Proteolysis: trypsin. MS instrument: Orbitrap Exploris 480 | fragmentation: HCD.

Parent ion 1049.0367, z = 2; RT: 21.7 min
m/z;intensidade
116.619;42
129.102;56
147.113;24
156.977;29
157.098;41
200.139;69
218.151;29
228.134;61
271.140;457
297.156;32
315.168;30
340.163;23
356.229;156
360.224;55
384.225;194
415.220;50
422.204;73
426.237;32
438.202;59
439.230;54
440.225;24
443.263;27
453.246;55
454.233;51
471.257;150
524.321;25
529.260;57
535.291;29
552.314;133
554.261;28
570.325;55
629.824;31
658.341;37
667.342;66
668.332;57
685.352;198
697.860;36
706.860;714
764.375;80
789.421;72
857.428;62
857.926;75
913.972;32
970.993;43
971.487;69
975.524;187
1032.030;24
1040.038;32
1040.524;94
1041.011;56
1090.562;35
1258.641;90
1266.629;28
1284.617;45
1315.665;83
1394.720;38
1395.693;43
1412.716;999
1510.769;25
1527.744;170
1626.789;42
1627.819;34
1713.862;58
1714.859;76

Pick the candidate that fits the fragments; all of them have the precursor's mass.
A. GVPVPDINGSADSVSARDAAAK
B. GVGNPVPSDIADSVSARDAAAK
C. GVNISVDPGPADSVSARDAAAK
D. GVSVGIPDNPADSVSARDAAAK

It is C, GVNISVDPGPADSVSARDAAAK. Matched b and y ions stand at 9 for A, 9 for B, 26 for C and 11 for D.

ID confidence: very strong
Ions assigned:
129.102,a2
147.113,y1
157.098,b2
200.139,y2-H2O
218.151,y2
228.134,int NI
271.140,b3
297.156,int NIS-H2O
315.168,int NIS
356.229,a4
360.224,y4
384.225,b4
415.220,int ISVD
438.202,int PGPAD
443.263,a5
453.246,b5-H2O
454.233,b5-NH3
471.257,b5
552.314,b6-H2O
570.325,b6
629.824,y13^2
658.341,y14^2
667.342,b7-H2O
668.332,b7-NH3
685.352,b7
697.860,y15-H2O^2
706.860,y15^2
764.375,y16^2
789.421,y8
857.428,y18^2
857.926,y18^2 isotope
913.972,y19^2
970.993,y20^2
971.487,y20^2 isotope
975.524,y10
1040.038,precursor-H2O^2
1040.524,precursor-NH3^2
1090.562,y11
1258.641,y13
1315.665,y14
1394.720,y15-H2O
1395.693,b15
1412.716,y15
1527.744,y16
1626.789,y17
1713.862,y18
1714.859,y18 isotope